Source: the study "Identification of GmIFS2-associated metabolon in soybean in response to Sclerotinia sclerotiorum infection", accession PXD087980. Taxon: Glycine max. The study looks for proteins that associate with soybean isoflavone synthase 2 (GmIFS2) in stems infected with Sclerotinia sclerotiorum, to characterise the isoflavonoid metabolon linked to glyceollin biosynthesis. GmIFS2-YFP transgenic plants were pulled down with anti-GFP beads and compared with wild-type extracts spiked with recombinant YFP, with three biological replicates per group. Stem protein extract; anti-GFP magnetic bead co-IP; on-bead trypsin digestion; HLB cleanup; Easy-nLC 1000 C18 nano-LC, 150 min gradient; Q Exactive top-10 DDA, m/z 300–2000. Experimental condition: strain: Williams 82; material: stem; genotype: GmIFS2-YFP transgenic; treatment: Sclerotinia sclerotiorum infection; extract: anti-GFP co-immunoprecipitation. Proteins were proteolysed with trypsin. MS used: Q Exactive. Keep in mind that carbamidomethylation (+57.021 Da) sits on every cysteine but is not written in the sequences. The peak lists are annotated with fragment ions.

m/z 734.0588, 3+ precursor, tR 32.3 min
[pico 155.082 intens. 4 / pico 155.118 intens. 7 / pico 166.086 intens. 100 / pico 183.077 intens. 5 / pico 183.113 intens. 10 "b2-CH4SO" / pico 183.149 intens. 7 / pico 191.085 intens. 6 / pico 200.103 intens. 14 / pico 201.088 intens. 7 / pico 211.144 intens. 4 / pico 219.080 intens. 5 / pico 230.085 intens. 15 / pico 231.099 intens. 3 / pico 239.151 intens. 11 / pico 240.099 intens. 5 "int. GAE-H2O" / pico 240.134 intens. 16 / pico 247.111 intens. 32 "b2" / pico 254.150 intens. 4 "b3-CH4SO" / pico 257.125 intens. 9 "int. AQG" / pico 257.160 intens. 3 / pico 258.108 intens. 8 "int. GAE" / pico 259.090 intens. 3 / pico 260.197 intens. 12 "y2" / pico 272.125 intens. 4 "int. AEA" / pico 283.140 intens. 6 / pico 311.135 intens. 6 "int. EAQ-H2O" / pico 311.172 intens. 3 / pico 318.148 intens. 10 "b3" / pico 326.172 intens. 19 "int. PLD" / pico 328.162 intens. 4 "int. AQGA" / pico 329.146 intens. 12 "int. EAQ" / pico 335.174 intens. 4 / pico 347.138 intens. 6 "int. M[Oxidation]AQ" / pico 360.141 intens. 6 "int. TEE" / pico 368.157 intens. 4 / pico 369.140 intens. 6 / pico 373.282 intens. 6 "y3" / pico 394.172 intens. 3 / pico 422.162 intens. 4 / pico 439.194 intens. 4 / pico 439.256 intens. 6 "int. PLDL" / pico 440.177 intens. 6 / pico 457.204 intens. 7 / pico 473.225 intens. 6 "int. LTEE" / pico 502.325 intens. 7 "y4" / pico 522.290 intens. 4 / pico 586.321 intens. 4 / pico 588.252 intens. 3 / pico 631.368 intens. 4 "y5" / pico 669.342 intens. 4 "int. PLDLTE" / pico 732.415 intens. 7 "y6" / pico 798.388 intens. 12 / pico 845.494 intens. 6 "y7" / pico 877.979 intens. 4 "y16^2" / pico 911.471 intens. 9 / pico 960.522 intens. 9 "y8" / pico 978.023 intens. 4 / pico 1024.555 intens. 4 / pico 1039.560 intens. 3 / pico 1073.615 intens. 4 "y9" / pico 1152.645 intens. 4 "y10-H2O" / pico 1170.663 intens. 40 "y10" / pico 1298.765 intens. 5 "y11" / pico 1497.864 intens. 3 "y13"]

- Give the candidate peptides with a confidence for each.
  VM[Oxidation]AQGAEAQKPLDLTEELLK
Estimated confidence: 0.99

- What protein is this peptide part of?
  2-hydroxyisoflavanone synthase (IFS2, Q9SWR5), residues 162 to 181; the same sequence is also encoded elsewhere (other genes: 4).

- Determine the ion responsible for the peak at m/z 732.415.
  m/z 732.415 is due to y6, that is, the last 6 residues (TEELLK), charge 1+.

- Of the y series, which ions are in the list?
  y2, y3, y4, y5, y6, y7, y8, y9, y10, y11, y13 and y16.